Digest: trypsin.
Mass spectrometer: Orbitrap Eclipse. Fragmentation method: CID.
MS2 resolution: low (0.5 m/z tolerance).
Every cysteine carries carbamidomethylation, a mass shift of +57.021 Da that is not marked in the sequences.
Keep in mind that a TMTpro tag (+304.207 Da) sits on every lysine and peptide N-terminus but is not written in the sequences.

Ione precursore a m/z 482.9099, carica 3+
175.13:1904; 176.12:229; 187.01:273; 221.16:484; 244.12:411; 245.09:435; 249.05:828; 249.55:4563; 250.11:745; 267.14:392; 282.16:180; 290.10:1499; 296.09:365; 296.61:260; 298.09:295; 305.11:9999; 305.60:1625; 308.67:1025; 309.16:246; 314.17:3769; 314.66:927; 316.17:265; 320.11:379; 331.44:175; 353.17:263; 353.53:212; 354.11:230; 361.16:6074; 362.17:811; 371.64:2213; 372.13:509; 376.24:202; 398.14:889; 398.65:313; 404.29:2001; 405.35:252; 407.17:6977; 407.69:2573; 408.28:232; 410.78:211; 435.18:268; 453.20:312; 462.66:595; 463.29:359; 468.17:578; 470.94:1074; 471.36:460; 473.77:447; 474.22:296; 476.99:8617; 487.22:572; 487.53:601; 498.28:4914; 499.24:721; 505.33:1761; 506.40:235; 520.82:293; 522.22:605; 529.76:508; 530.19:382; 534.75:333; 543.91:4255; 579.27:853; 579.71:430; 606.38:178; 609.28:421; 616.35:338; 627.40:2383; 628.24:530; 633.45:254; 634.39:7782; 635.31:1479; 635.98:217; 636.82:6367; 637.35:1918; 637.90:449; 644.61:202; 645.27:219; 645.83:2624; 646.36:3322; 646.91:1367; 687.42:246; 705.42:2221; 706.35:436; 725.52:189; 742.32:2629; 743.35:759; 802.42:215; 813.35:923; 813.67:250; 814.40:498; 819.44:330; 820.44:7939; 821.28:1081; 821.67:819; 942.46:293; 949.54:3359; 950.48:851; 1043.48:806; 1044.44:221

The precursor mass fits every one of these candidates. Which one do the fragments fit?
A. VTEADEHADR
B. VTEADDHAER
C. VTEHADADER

A
The b and y ions that match come to 24 for A, 17 for B and 11 for C.

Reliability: 0.99
Labelled peaks: 175.13 (y1), 249.55 (y4^2+), 290.10 (y2), 314.17 (y5^2+), 361.16 (y3), 362.17 (y3 iso1), 371.64 (y6^2+), 398.14 (y7-H2O^2+), 404.29 (b1), 405.35 (b1 iso1), 407.17 (y7^2+), 410.78 (b5^2+), 476.99 (prec-H2O^3+), 498.28 (y4), 499.24 (y4 iso1), 505.33 (b2), 506.40 (b2 iso1), 522.22 (y9^2+), 543.91 (b7^2+), 579.27 (b8^2+), 606.38 (a3), 616.35 (b3-H2O), 627.40 (y5), 628.24 (y5 iso1), 634.39 (b3), 635.31 (b3 iso1), 636.82 (b9^2+), 687.42 (b4-H2O), 705.42 (b4), 706.35 (b4 iso1), 742.32 (y6), 743.35 (y6 iso1), 802.42 (b5-H2O), 813.35 (y7), 820.44 (b5), 821.28 (b5 iso1), 942.46 (y8), 949.54 (b6), 950.48 (b6 iso1), 1043.48 (y9), 1044.44 (y9 iso1)